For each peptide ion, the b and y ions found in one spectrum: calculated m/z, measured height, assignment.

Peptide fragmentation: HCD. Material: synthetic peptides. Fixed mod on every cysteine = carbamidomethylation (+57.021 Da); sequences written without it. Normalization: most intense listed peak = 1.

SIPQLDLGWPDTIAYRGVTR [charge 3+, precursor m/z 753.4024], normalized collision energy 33
175.119; 0.094 "y1+",
201.123; 0.083 "b2+",
432.257; 0.031 "y4+",
518.799; 0.458 "y9++",
539.319; 0.062 "b5+",
576.312; 0.010 "y10++",
624.838; 0.562 "y11++",
717.878; 0.188 "y12++",
746.389; 0.792 "y13++",
802.931; 0.792 "y14++",
860.444; 0.698 "y15++",
916.986; 1.000 "y16++",
981.016; 0.219 "y17++",
1029.542; 0.406 "y18++",
1036.590; 0.052 "y9+",
1248.670; 0.042 "y11+"

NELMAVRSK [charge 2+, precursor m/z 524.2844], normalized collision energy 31
244.093; 0.695 "b2+",
357.177; 0.484 "b3+",
390.246; 0.126 "y3+",
402.742; 0.158 "y7++",
467.263; 0.074 "y8++",
489.314; 0.168 "y4+",
560.352; 0.568 "y5+",
691.392; 1.000 "y6+",
804.476; 0.863 "y7+"

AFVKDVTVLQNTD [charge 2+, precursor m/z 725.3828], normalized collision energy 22
219.113; 0.115 "b2+",
235.092; 0.308 "y2+",
318.181; 0.038 "b3+",
349.135; 0.423 "y3+",
477.194; 0.461 "y4+",
487.289; 0.115 "b9++",
551.319; 0.115 "b10++",
566.796; 0.077 "y10++",
590.278; 0.692 "y5+",
608.340; 0.231 "b11++",
616.330; 0.038 "y11++",
658.864; 0.923 "b12++",
660.372; 0.346 "b6+",
689.346; 0.115 "y6+",
761.419; 0.192 "b7+",
790.394; 0.154 "y7+",
860.488; 1.000 "b8+",
889.463; 0.038 "y8+",
973.572; 0.577 "b9+",
1101.630; 0.500 "b10+",
1132.584; 0.115 "y10+",
1215.673; 0.154 "b11+"

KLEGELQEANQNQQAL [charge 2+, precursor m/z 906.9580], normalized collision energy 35
132.102; 0.490 "y1+",
203.139; 0.310 "y2+",
242.186; 0.230 "b2+",
331.198; 0.250 "y3+",
371.229; 0.440 "b3+",
428.250; 0.060 "b4+",
459.256; 0.050 "y4+",
464.243; 0.130 "b8++",
556.783; 0.090 "b10++",
557.293; 0.680 "b5+",
573.299; 0.070 "y5+",
620.812; 0.330 "b11++",
670.377; 1.000 "b6+",
677.833; 0.150 "b12++",
741.863; 0.190 "b13++",
798.436; 0.830 "b7+",
805.892; 0.080 "b14++",
841.411; 0.100 "b15++",
927.478; 0.860 "b8+",
998.515; 0.780 "b9+",
1112.558; 0.610 "b10+",
1240.617; 0.310 "b11+",
1354.660; 0.180 "b12+",
1482.718; 0.060 "b13+"

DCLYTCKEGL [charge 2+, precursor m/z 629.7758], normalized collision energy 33
132.102; 0.090 "y1+",
189.123; 0.080 "y2+",
276.065; 1.000 "b2+",
389.149; 0.210 "b3+",
446.261; 0.240 "y4+",
552.212; 0.020 "b4+",
606.292; 0.190 "y5+",
707.339; 0.260 "y6+",
870.403; 0.230 "y7+",
983.487; 0.080 "y8+",
1070.428; 0.010 "b8+",
1127.450; 0.010 "b9+"

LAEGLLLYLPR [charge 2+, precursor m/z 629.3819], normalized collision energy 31
175.119; 0.210 "y1+",
185.128; 0.480 "b2+",
272.172; 0.300 "y2+",
314.171; 0.060 "b3+",
371.193; 0.260 "b4+",
385.256; 0.250 "y3+",
484.277; 0.190 "b5+",
548.319; 0.720 "y4+",
597.361; 0.130 "b6+",
661.403; 0.780 "y5+",
774.487; 1.000 "y6+",
887.571; 0.150 "y7+",
944.593; 0.570 "y8+",
1073.635; 0.450 "y9+",
1144.672; 0.190 "y10+"

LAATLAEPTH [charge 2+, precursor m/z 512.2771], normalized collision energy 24
156.077; 0.100 "y1+",
185.128; 0.850 "b2+",
256.166; 0.350 "b3+",
257.124; 0.030 "y2+",
334.174; 0.080 "y6++",
354.177; 0.520 "y3+",
357.213; 0.350 "b4+",
384.698; 0.090 "y7++",
420.217; 0.190 "y8++",
455.735; 0.030 "y9++",
470.297; 0.180 "b5+",
483.220; 0.270 "y4+",
541.334; 0.070 "b6+",
554.257; 1.000 "y5+",
667.341; 0.630 "y6+",
670.377; 0.040 "b7+",
768.389; 0.550 "y7+",
839.426; 0.870 "y8+",
910.463; 0.190 "y9+"

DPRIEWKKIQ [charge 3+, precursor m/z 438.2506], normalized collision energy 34
147.076; 0.858 "y1+",
258.679; 0.048 "y4++",
260.160; 0.286 "y2+",
351.719; 1.000 "y5++",
369.188; 0.191 "b3+",
388.255; 0.715 "y3+",
472.782; 0.048 "y7++",
482.272; 0.095 "b4+",
516.350; 0.810 "y4+",
550.832; 0.143 "y8++",
599.359; 0.048 "y9++",
611.315; 0.095 "b5+",
702.430; 0.143 "y5+"

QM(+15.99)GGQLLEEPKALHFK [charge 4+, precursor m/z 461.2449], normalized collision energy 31
147.113; 0.520 "y1+",
294.181; 0.320 "y2+",
390.144; 0.400 "b4+",
420.758; 0.800 "y7++",
431.240; 0.200 "y3+",
485.279; 0.060 "y8++",
518.203; 0.630 "b5+",
544.324; 0.130 "y4+",
549.801; 0.790 "y9++",
606.343; 1.000 "y10++",
615.361; 0.260 "y5+",
631.287; 0.230 "b6+",
662.885; 0.190 "y11++",
743.456; 0.140 "y6+",
840.509; 0.560 "y7+",
969.552; 0.080 "y8+"

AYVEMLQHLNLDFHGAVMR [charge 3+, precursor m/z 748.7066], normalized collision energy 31
175.119; 0.370 "y1+",
235.108; 1.000 "b2+",
306.159; 0.070 "y2+",
334.176; 0.240 "b3+",
335.676; 0.300 "y6++",
409.211; 0.280 "y7++",
463.219; 0.190 "b4+",
476.265; 0.050 "y4+",
533.286; 0.680 "y5+",
636.830; 0.150 "y11++",
670.345; 0.280 "y6+",
705.359; 0.610 "y12++",
769.388; 0.150 "y13++",
817.414; 0.410 "y7+",
825.930; 0.210 "y14++",
891.451; 0.250 "y15++",
932.441; 0.320 "y8+",
955.972; 0.480 "y16++",
972.461; 0.060 "b8+",
1005.506; 0.380 "y17++",
1045.525; 0.170 "y9+",
1159.568; 0.310 "y10+",
1272.652; 0.250 "y11+",
1409.711; 0.070 "y12+"